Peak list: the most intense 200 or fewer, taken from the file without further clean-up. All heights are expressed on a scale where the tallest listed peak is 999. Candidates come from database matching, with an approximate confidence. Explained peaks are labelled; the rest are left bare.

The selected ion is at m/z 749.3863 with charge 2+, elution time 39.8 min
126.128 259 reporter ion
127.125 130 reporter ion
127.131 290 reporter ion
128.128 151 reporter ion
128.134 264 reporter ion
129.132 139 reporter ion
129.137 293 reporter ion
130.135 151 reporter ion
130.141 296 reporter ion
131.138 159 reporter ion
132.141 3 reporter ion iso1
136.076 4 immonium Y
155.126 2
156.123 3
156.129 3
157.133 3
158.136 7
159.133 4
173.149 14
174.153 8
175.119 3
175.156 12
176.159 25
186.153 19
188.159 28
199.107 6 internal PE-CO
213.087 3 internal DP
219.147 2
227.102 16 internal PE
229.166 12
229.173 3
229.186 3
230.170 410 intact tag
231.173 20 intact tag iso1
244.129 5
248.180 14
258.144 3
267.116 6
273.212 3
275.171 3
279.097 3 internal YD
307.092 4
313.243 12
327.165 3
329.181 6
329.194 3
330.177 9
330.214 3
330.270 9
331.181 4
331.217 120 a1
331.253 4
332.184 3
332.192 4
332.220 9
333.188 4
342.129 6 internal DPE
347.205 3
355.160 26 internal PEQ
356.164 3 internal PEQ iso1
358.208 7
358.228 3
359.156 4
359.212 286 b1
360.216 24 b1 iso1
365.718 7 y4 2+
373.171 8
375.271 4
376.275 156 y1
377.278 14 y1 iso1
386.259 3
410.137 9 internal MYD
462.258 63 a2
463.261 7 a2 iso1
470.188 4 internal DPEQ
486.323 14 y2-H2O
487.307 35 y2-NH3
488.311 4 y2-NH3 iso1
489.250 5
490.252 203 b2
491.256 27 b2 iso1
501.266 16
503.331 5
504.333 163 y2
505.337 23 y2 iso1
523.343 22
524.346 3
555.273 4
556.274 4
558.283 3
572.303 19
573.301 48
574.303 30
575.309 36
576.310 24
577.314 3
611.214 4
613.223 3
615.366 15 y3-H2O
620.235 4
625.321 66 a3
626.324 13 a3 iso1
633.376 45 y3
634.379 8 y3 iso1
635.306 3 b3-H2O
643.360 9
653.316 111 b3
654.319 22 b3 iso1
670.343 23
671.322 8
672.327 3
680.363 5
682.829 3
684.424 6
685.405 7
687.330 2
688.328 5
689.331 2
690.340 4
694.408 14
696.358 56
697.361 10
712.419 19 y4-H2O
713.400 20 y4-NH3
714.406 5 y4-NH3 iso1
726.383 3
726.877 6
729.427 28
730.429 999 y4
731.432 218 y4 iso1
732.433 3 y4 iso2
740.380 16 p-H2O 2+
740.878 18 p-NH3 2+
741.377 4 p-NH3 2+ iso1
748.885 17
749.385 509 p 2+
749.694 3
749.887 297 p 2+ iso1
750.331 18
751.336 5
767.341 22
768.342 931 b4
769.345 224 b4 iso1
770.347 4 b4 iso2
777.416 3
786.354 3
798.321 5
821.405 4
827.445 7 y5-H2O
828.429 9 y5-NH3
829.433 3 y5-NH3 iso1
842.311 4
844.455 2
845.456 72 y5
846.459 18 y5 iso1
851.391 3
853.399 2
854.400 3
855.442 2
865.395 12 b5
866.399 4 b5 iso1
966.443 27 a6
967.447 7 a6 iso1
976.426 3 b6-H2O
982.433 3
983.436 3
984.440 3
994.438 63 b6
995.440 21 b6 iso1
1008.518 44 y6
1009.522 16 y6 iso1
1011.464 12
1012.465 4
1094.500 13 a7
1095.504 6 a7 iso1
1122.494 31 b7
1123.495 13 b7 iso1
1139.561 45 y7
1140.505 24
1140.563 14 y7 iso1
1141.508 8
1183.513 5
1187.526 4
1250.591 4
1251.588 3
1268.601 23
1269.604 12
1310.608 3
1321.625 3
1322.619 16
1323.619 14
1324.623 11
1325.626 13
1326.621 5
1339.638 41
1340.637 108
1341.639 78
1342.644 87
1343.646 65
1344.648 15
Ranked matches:
- (+229.16)-EMYDPEQK(+229.16) (prob. 0.99)
Formula: C60[13C]8H106N12[15N]2O21S | Intensity explained: 85% | Cleavages seen: 7 of 7 | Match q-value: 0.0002 | Measured neutral mass: 1496.758 Da | Residues the ladder does not order: none

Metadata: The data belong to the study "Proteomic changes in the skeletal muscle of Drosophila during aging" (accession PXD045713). Sample: Drosophila melanogaster. Experimental condition: run type: fraction series; strain: w1118; material: thorax (skeletal muscle), male; mixed conditions: age 1 week and 8 weeks; fraction: 2. Protease used: trypsin. Run on Orbitrap Fusion, fragmented with HCD.